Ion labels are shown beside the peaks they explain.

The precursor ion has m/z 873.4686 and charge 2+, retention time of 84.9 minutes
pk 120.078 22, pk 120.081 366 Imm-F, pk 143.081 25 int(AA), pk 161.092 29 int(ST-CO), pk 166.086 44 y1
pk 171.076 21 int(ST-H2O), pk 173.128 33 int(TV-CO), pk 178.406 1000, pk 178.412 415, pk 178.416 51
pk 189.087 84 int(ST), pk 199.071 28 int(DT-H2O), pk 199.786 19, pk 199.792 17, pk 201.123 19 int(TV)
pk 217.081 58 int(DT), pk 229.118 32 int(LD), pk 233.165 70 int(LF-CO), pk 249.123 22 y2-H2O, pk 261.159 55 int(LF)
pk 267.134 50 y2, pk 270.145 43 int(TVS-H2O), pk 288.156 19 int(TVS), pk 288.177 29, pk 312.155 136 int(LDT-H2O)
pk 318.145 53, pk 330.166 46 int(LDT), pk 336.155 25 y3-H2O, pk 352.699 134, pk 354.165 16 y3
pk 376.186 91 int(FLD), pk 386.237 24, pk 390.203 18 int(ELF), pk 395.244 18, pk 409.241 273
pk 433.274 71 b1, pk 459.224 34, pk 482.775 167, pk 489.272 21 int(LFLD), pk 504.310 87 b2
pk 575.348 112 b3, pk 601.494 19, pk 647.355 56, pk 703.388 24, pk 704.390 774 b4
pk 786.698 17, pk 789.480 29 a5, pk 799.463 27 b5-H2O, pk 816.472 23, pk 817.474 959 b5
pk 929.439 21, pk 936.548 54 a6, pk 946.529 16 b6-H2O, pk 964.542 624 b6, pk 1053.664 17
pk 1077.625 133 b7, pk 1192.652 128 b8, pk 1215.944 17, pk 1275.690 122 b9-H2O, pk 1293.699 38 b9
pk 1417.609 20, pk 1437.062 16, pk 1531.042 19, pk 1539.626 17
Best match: [TMTpro]-QAAELFLDTVSTF
Confidence in the match: 0.99
Modifications: a TMTpro tag on the N-terminus; Monoisotopic mass: 1744.9208 Da; Mass error: +1.1 ppm; Intensity explained: 64%; Backbone bonds with an ion: 12 of 12; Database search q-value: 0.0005; Cleavage: one end was not made by the enzyme; Residues whose order the peaks leave open: none

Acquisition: Organism(s): Homo sapiens. The sample was digested using trypsin. Acquired on Orbitrap Fusion Lumos with HCD.